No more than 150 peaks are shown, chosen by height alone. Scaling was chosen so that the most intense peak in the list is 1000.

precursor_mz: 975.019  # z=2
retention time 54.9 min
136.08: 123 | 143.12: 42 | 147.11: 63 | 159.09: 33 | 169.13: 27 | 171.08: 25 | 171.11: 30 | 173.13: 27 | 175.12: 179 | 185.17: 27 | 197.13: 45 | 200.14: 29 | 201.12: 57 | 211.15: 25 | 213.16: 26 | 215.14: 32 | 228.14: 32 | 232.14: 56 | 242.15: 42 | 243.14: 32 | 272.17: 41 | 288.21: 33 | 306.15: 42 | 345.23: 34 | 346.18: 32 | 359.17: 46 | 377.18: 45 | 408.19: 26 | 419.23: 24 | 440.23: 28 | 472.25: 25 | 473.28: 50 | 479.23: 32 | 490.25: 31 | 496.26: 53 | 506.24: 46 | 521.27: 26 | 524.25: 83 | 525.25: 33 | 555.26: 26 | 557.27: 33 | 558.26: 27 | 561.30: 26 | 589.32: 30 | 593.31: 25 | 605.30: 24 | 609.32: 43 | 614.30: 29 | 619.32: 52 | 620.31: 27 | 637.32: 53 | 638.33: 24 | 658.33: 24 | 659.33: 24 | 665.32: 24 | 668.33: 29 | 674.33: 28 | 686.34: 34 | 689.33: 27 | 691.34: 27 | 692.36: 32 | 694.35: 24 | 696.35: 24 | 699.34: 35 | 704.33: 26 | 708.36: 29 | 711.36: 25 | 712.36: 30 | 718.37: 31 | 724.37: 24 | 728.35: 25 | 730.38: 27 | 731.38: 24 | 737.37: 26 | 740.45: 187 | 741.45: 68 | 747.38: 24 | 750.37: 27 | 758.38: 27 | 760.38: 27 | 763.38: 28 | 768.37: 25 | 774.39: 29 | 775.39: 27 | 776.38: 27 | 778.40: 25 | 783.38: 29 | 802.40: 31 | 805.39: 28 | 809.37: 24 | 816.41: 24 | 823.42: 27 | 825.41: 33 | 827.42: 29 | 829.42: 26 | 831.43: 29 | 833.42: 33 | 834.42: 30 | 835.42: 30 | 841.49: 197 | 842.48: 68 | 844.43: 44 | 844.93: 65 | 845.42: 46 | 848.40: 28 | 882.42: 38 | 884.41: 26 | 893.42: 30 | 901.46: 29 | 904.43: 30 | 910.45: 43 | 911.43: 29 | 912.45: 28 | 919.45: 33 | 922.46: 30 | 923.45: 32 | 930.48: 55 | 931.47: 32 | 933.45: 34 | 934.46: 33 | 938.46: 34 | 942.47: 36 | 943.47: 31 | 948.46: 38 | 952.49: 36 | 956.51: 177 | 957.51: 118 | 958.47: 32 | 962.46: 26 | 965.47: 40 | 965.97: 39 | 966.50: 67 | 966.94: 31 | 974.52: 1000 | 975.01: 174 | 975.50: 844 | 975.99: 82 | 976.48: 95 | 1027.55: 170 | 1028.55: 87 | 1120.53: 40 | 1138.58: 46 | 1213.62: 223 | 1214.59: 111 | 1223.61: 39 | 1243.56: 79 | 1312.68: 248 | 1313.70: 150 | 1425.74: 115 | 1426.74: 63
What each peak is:
175.12  y1
232.14  y2
345.23  y3
473.28  y4
740.45  y7
841.49  y8
956.51  y9
1027.55  y10
1213.62  y11
1312.68  y12
1425.74  y13
377.18  b4
524.25  b5
637.32  b6
922.46  b8
778.40  y14-NH3++
930.48  y17-H2O++
359.17  b4-H2O
506.24  b5-H2O
619.32  b6-H2O
496.26  a5
966.50  parent-NH3++
975.01  parent++
143.12  internal GI-CO
171.11  internal GI
185.17  internal IV-CO
213.16  internal IV
242.15  internal IQ
306.15  internal FTG
419.23  internal TGFI
525.25  b5 isotope
638.33  b6 isotope
741.45  y7 isotope
957.51  y9 isotope
1028.55  y10 isotope
1426.74  y13 isotope
Likeliest peptide: AFTGFIVE[Carbamidomethyl]ADTPGIQIGR
Confidence in the match: fairly high
Modified residues: carbamidomethylation on E8
Formula: C88H137N23O27
Theoretical neutral mass: 1948.0054 Da
Share of listed intensity explained: 34%
Cleavages seen: 12 of 17
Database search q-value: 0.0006
Protein: Medium-chain specific acyl-CoA dehydrogenase, mitochondrial (ACADM, P11310)
Protein's organism: Homo sapiens
Observed mass: 1948.023 Da

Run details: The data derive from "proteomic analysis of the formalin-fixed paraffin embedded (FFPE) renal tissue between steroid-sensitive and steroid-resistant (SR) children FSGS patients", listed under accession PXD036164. This one is from Homo sapiens. Recorded for this sample: material: kidney biopsy, formalin-fixed paraffin-embedded; clinical group: focal segmental glomerulosclerosis (children). Enzyme used for proteolysis: trypsin. MS2 spectra: HCD, acquired on Q Exactive HF.